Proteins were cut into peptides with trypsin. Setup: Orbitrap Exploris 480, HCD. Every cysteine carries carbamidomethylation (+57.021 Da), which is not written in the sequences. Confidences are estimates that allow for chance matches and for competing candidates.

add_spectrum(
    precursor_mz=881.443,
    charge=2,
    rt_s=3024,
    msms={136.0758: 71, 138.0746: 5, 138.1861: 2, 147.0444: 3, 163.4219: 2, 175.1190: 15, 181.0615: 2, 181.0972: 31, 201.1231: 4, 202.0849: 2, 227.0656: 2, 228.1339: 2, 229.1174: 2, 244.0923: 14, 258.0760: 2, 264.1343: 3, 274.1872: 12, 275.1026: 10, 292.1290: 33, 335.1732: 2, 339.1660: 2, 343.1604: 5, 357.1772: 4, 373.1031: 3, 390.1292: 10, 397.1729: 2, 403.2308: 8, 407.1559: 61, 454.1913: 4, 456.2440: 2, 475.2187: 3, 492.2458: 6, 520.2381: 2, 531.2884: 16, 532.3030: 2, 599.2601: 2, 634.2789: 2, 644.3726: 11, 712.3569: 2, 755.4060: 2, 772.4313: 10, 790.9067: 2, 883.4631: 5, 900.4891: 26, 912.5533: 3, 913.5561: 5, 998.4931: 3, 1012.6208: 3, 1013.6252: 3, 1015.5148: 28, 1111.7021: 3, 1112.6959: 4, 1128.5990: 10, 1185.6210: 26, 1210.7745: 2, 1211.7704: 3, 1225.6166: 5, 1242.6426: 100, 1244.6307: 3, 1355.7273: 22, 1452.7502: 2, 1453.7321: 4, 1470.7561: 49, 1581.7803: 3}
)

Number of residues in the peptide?
Peptide length = 15 residues.

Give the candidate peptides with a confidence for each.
{"YQDIGGLDQQIQEVR": "99%"}

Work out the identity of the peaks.
y11+ at 1242.6426, Y immonium at 136.0758, b3+ at 407.1559, y13+ at 1470.7561, b2+ at 292.1290, y8+ at 1015.5148, y7+ at 900.4891, y10+ at 1185.6210, y12+ at 1355.7273, y4+ at 531.2884, y1+ at 175.1190, QD internal at 244.0923, y2+ at 274.1872, y5+ at 644.3726, b2-NH3+ at 275.1026, y9+ at 1128.5990, y6+ at 772.4313, b3-NH3+ at 390.1292, y3+ at 403.2308, a4+ at 492.2458, y7-NH3+ at 883.4631, DIGG internal at 343.1604, y11-NH3+ at 1225.6166, DI-CO internal at 201.1231, QDI internal at 357.1772, y13-NH3+ at 1453.7321, y8-NH3+ at 998.4931, a2+ at 264.1343, y14-NH3+ at 1581.7803, b4+ at 520.2381, b6+ at 634.2789, y14-H2O++ at 790.9067, DI internal at 229.1174, y13-H2O+ at 1452.7502, IGG internal at 228.1339, y6-NH3+ at 755.4060

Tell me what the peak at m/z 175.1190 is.
Peak at m/z 175.1190, assigned y1+: the last residue (R), charge 1+.

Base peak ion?
m/z 1242.6426 corresponds to y11+, i.e. the last 11 residues (GGLDQQIQEVR), charge 1+.

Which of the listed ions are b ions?
b2, b3, b4 and b6.

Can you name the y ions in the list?
y1, y2, y3, y4, y5, y6, y7, y8, y9, y10, y11, y12 and y13.